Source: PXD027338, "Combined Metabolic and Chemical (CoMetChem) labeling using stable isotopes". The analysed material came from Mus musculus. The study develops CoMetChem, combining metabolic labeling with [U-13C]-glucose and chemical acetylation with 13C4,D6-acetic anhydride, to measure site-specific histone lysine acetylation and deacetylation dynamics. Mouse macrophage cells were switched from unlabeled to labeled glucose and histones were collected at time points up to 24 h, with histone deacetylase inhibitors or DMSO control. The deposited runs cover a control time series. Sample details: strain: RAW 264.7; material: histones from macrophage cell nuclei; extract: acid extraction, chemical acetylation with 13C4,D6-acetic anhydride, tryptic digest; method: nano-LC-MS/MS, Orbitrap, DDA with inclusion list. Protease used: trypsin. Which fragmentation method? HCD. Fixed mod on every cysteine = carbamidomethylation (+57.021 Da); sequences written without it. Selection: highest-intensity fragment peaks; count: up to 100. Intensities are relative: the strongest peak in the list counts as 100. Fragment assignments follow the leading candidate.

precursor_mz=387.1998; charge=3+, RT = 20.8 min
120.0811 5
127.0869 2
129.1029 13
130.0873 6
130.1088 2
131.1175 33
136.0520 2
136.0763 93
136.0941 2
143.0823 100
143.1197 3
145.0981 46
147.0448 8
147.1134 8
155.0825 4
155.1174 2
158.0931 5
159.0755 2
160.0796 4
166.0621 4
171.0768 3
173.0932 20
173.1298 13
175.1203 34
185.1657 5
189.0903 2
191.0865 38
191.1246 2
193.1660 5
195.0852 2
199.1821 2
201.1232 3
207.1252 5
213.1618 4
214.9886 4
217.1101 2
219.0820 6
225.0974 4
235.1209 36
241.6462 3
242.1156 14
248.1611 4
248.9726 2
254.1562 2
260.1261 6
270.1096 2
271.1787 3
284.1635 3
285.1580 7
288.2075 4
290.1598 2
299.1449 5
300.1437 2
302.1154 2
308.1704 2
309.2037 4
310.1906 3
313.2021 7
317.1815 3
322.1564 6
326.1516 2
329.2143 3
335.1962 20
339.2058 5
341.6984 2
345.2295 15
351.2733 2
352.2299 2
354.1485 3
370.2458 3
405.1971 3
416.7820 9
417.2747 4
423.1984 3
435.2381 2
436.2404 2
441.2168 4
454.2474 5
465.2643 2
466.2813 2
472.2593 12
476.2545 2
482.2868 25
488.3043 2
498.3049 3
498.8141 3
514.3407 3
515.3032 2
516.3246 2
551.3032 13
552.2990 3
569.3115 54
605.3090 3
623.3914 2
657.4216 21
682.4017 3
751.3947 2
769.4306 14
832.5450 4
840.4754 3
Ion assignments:
ion	m/z
y1-H2O+	129.1029
y1-NH3+	130.0873
y1+	147.1134
a2+	191.0865
b2+	219.0820
int. TAS-H2O	242.1156
y2+	248.1611
int. TAS	260.1261
y5++	285.1580
b3-H2O+	302.1154
y3-H2O+	317.1815
int. PHS	322.1564
int. HST	326.1516
y3+	335.1962
y6++	341.6984
int. SLPH	435.2381
y4-H2O+	454.2474
y4+	472.2593
y5-H2O+	551.3032
y5+	569.3115
y6+	682.4017
y7+	769.4306
y8+	840.4754
Proposed sequence: SMTASLPHSTK
Conf.: 99%
Elemental formula: C48H82N14O17S | Calculated monoisotopic mass: 1158.5703 Da | Precursor mass error: +6.3 ppm | Explained intensity: 27% | Cleavages seen: 9 of 10 | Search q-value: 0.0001 | Protein: Macrophage scavenger receptor types I and II (Msr1, P30204) | Protein positions: 32-42 | Species: Mus musculus